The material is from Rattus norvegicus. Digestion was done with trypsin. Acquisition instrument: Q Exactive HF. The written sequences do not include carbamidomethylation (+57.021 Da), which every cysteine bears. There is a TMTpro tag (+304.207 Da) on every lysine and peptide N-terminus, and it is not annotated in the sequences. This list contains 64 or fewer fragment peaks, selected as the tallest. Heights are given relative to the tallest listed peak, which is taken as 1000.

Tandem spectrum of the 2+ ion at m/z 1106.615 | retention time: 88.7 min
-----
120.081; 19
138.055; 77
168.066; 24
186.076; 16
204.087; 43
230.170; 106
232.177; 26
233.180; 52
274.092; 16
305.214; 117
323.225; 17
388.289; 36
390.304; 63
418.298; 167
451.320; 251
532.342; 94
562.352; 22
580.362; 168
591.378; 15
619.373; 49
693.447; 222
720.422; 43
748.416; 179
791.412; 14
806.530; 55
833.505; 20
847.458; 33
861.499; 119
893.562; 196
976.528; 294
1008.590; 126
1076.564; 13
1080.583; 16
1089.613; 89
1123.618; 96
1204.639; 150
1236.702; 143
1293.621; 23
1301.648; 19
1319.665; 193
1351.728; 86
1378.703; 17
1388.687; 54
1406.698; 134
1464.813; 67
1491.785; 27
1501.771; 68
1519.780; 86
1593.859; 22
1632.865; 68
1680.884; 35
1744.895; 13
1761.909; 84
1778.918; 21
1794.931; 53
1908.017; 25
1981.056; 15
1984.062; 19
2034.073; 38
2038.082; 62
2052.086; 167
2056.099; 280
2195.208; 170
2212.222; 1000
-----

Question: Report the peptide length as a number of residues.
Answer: 14 residues in total.

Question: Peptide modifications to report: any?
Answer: The answer is no.

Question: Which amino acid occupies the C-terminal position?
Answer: That is lysine (K).

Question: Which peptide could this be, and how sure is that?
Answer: {"LNSELDLDDSILEK": "secure, 99%"}

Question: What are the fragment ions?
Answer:
mz,ion
2212.222,parent
976.528,b6
451.320,y1
693.447,y3
893.562,y5
1319.665,b9
748.416,b4
580.362,y2
418.298,b1
1204.639,b8
1236.702,y8
1406.698,b10
1008.590,y6
861.499,b5
305.214,intact tag
1123.618,y7
532.342,b2
1089.613,b7
1519.780,b11
1351.728,y9
1761.909,b13
1501.771,b11-H2O
1632.865,b12
1464.813,y10
390.304,a1
806.530,y4
1388.687,b10-H2O
1794.931,y13
619.373,b3
720.422,a4
1680.884,y12
1491.785,a11
562.352,y2-H2O
1593.859,y11
833.505,a5
1301.648,b9-H2O
1378.703,a10
591.378,a3
1744.895,b13-NH3

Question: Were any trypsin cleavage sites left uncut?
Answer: There are none.